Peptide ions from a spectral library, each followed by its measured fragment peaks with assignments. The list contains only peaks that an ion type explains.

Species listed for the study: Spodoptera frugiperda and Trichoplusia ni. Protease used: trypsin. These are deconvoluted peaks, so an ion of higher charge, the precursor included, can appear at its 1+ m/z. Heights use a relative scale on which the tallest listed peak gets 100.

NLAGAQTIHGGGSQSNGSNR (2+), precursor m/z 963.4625
110.072	7	H immonium
175.119	8	y1
200.103	5	int(AQ)
200.140	25	a2
212.103	3	int(QT-H2O)
228.135	26	b2
230.114	3	int(QT)
257.125	3	int(GAQ)
272.135	3	y2-NH3
289.162	3	y2
299.171	13	b3
328.162	4	int(AGAQ)
339.167	4	b4-NH3
356.193	8	b4
358.171	4	int(GAQT)
399.235	4	a5
410.202	11	b5-NH3
427.231	9	b5
433.215	7	y4
538.263	3	b6-NH3
547.259	5	y5
555.290	3	b6
634.290	5	y6
638.325	6	b7-H2O
639.315	6	b7-NH3
656.337	6	b7
752.401	3	b8-NH3
762.348	3	y7
849.379	3	y8
889.458	3	b9-NH3
1003.421	6	y11-NH3
1020.445	75	y11
1139.490	5	y12-H2O
1140.481	9	y12-NH3
1157.505	100	y12
1253.568	3	y13-NH3
1270.589	20	y13
1371.637	23	y14
1481.672	3	y15-H2O
1482.670	10	y15-NH3
1499.698	11	y15
1570.733	8	y16
1610.730	4	y17-NH3
1627.754	21	y17
1680.770	5	y18-H2O
1698.788	22	y18
Est. probability: 0.99

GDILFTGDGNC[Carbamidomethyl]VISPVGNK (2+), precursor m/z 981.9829
120.081	17	F immonium
129.102	21	y1-H2O
130.086	5	y1-NH3
147.113	12	y1
169.133	5	int(PV-CO)
173.056	4	b2
185.092	5	int(SP)
197.128	7	int(PV)
199.181	7	int(IL-CO)
201.124	6	int(IS)
221.128	5	int(FT-CO)
227.175	9	int(IL)
244.129	4	y2-NH3
249.123	9	int(FT)
258.145	15	a3
261.158	22	y2
274.102	10	int(TGD)
284.158	4	int(SPV)
286.140	93	b3
301.152	5	y3-NH3
318.177	48	y3
368.193	5	int(PVGN)
371.229	9	a4
399.224	18	b4
417.247	8	y4
421.172	9	int(FTGD)
497.275	9	y5-NH3
514.299	90	y5
518.300	6	a5
546.296	4	b5
583.319	8	y6-H2O
584.304	10	y6-NH3
601.330	100	y6
714.415	26	y7
813.485	10	y8
973.520	10	y9
1087.554	4	y10
1144.577	18	y11
1259.606	6	y12
1316.628	24	y13
1417.671	25	y14
1564.742	12	y15
Est. probability: 0.99

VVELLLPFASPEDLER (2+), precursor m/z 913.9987
120.081	2	F immonium
171.149	9	a2
175.119	8	y1
199.144	13	b2
199.180	2	int(LL-CO)
211.144	1	int(LP)
215.139	2	int(EL-CO)
217.133	2	int(PF-CO)
227.175	6	int(LL)
229.118	6	int(VE)
243.134	7	int(EL)
245.128	2	int(PF)
316.167	1	int(PFA)
328.186	21	b3
338.207	3	int(ELL-H2O)
340.258	2	int(LLL)
342.202	13	int(VEL)
356.218	10	int(ELL)
403.196	1	int(PFAS)
413.275	3	a4
417.245	13	y3
441.270	18	b4
455.286	16	int(VELL)
469.304	3	int(ELLL)
526.359	4	a5
532.272	4	y4
554.354	9	b5
584.258	1	int(PEDLE)
741.342	2	y6-NH3
758.365	5	y6
845.397	6	y7
916.435	5	y8
1063.505	2	y9
1142.548	2	y10-H2O
1143.539	4	y10-NH3
1160.558	100	y10
1255.633	1	y11-H2O
1273.642	17	y11
1386.734	2	y12
Est. probability: 0.99

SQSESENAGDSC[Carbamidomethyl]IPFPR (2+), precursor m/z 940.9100
120.081	4	F immonium
175.119	13	y1
189.087	5	int(SE-CO)
198.087	6	b2-H2O
199.071	16	b2-NH3
216.098	46	b2
217.082	14	int(SE)
244.093	4	int(EN)
255.146	16	y2-NH3
272.172	27	y2
285.120	9	b3-H2O
286.104	11	b3-NH3
303.130	11	b3
331.128	4	int(SEN)
414.163	7	b4-H2O
415.147	5	b4-NH3
419.240	5	y3
499.265	6	y4-NH3
501.197	6	b5-H2O
516.293	100	y4
629.378	11	y5
789.410	8	y6
876.441	48	y7
991.466	10	y8
1048.488	58	y9
1119.525	29	y10
1233.571	32	y11
1344.605	4	y12-H2O
1362.611	13	y12
1449.642	27	y13
1578.686	3	y14
1665.716	16	y15
Est. probability: 0.99

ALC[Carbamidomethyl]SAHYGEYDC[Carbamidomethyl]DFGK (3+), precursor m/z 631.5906
110.072	39	H immonium
120.081	15	F immonium
129.103	17	y1-H2O
130.087	8	y1-NH3
133.043	27	C(cam) immonium
136.076	26	Y immonium
147.113	15	y1
157.134	100	a2
185.129	18	b2
186.123	7	y2-H2O
187.108	9	y2-NH3
204.134	25	y2
278.126	5	int(SAH-H2O)
296.135	10	int(SAH)
350.137	14	int(YGE)
351.202	27	y3
391.092	5	int(DC[Carbamidomethyl]D)
456.167	15	int(C[Carbamidomethyl]SAH)
466.229	5	y4
626.260	14	y5
741.289	8	y6
904.350	9	y7
1090.414	21	y9
1253.477	17	y10
1390.537	14	y11
1708.634	9	y14
Est. probability: 0.98